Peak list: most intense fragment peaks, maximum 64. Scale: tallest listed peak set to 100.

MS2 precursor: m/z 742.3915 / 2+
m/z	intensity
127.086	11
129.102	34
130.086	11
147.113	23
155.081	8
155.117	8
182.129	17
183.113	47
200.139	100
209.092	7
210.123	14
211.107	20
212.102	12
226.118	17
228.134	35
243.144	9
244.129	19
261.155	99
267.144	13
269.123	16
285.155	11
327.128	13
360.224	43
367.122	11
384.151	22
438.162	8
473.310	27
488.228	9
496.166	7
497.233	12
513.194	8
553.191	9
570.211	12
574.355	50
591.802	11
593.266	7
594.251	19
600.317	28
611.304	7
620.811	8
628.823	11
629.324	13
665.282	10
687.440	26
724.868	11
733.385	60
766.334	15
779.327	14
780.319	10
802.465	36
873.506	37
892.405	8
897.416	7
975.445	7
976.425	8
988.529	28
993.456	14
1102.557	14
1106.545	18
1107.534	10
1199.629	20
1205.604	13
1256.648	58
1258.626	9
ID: QVGPNDADITLVNK
ID confidence: confident
Chemical formula: C63H106N18O23
Explained intensity: 81%
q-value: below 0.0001
Measured neutral mass: 1482.768 Da
Stretches of unproven order: Q1-V2, P4-N5
Peak identities: int GP-28 at 127.086, y1-18 at 129.102, y1-17 at 130.086, y1 at 147.113, int GP at 155.081, a2 at 200.139, b2-18 at 210.123, b2-17 at 211.107, int PN at 212.102, b2 at 228.134, y2-18 at 243.144, y2-17 at 244.129, y2 at 261.155, b3-18 at 267.144, int GPN at 269.123, b3 at 285.155, int PND at 327.128, y3 at 360.224, int GPND at 384.151, y4 at 473.310, int PNDAD at 513.194, y5 at 574.355, y11-17^2 at 591.802, b6-18 at 593.266, b6-17 at 594.251, y11^2 at 600.317, y12^2 at 628.823, y12^2 13C at 629.324, b7-17 at 665.282, y6 at 687.440, precursor-18^2 at 733.385, b8-18 at 779.327, b8-17 at 780.319, y7 at 802.465, y8 at 873.506, b9-18 at 892.405, y9 at 988.529, b10-18 at 993.456, b11-18 at 1106.545, b11-17 at 1107.534, y11 at 1199.629, b12-18 at 1205.604, y12 at 1256.648

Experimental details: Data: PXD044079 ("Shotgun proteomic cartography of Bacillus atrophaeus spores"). The biological material was derived from Bacillus atrophaeus ATCC 9372. Shotgun proteomics was used to catalogue the proteome of Bacillus atrophaeus spores, a biological indicator used to test decontamination procedures. Four spore protein samples were analysed. Experimental condition: strain: ATCC 9372; material: spores; extract: SDS-PAGE single band, trypsin digest. Proteins were digested with trypsin. MS/MS acquired on Q Exactive HF.